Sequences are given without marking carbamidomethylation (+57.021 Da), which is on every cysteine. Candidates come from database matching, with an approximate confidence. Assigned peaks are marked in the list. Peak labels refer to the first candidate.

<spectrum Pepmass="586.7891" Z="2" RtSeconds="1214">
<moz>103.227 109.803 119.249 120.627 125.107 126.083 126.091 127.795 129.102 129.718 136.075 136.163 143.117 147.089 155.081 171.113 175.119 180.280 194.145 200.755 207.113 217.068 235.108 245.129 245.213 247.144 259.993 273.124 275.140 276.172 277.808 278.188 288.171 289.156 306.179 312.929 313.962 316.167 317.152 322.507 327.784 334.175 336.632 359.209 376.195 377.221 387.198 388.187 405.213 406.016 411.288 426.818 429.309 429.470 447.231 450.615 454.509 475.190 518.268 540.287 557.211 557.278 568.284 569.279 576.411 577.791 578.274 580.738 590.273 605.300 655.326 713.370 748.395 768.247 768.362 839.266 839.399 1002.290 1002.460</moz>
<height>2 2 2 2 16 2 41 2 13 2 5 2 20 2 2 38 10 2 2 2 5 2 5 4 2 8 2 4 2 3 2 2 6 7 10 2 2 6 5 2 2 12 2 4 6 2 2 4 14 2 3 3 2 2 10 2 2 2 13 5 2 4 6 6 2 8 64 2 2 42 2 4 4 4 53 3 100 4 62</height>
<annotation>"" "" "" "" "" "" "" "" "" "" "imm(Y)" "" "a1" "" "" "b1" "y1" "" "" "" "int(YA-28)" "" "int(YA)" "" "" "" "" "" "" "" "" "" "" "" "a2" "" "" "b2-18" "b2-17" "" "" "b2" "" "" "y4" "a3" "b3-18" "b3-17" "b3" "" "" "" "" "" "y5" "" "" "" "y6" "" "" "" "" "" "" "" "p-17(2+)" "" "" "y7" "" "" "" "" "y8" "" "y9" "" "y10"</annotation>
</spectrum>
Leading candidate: [Acetyl]-KYAYSAASGGR (99%)
Mods: acetylation on the N-terminus
Backbone bonds with an ion: 8 of 10
Precursor neutral mass: 1171.564 Da

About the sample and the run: Species of origin: Homo sapiens. The peptides come from proteins digested with trypsin. Fragmentation was carried out by HCD.